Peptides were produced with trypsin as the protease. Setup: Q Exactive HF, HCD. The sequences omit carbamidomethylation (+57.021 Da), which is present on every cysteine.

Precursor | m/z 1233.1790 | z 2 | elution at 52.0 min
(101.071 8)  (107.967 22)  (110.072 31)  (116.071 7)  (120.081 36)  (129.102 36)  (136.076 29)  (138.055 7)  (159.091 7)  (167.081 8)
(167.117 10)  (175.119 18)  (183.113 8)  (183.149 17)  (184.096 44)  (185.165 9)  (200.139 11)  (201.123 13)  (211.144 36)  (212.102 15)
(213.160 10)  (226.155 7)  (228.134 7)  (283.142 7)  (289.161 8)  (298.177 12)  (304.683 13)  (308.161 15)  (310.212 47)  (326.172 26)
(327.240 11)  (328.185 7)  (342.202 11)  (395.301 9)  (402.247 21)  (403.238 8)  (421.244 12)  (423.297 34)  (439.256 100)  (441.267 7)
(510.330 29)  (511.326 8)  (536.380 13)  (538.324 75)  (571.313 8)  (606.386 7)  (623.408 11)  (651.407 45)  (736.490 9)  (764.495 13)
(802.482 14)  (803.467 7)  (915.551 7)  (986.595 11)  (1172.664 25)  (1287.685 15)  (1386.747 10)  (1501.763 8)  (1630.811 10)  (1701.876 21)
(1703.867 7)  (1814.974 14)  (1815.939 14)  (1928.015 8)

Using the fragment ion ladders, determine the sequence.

Precursor m/z = 1233.1790, charge = 2+, neutral mass = 2464.343 Da.

Starting from water plus a proton (19.018), the y series reads from the C-terminus:
y1 175.119: +156.101 = R
y2 289.161: +114.042 = N
y3 402.247: +113.086 = L/I
y(n) 802.482: +400.235 = a gap, not read here
y(n) 915.551: +113.069 = L/I
y(n) 986.595: +71.044 = A
y(n) 1172.664: +186.069 = a gap consistent with W, or A + D, or E + G
y(n) 1287.685: +115.021 = D
y(n) 1386.747: +99.062 = V
y(n) 1501.763: +115.016 = D
y(n) 1630.811: +129.048 = E
y(n) 1928.015: +297.204 = a gap, not read here
Gap from the last y ion to MH+: 537.34 = a gap, not read here

b ions: N-terminus first, starting mass one proton (1.007):
b(n) 326.172: +325.165 = a gap, not read here
b(n) 439.256: +113.084 = L/I
b(n) 538.324: +99.068 = V
b(n) 651.407: +113.083 = L/I
b(n) 764.495: +113.088 = L/I

The complement of y 1630.811 lies 71.05 from b 764.495: A

These singly charged ions give only part of the sequence: (325.165 Da)LVLLAEDVD(186.069 Da)AL(400.235 Da)LNR. Mass does not tell L from I, so L stands for either.

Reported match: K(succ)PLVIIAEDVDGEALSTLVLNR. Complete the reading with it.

325.165 Da is K(succ)P, whose residues add up to 325.164.
186.069 Da is GE, whose residues add up to 186.064.
400.235 Da is STLV, whose residues add up to 400.232.
Peptide mass: 2464.342 Da (calculated).

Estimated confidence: very strong
Matched peaks: y1 = 175.119, y2 = 289.161, y3 = 402.247, y7 = 802.482, y8 = 915.551, y9 = 986.595, y11 = 1172.664, y12 = 1287.685, y13 = 1386.747, y14 = 1501.763, y15 = 1630.811, y16 = 1701.876, y17 = 1814.974, y18 = 1928.015, b2 = 326.172, b3 = 439.256, b4 = 538.324, b5 = 651.407, b6 = 764.495, b2-H2O = 308.161, b3-H2O = 421.244, a1 = 201.123, a2 = 298.177, a4 = 510.330, a5 = 623.408, int(PL-CO) = 183.149, int(LV-CO) = 185.165, int(LN-CO) = 200.139, int(PL) = 211.144, int(LV) = 213.160, int(LN) = 228.134, int(PLV) = 310.212, int(PLVI) = 423.297, int(PLVII) = 536.380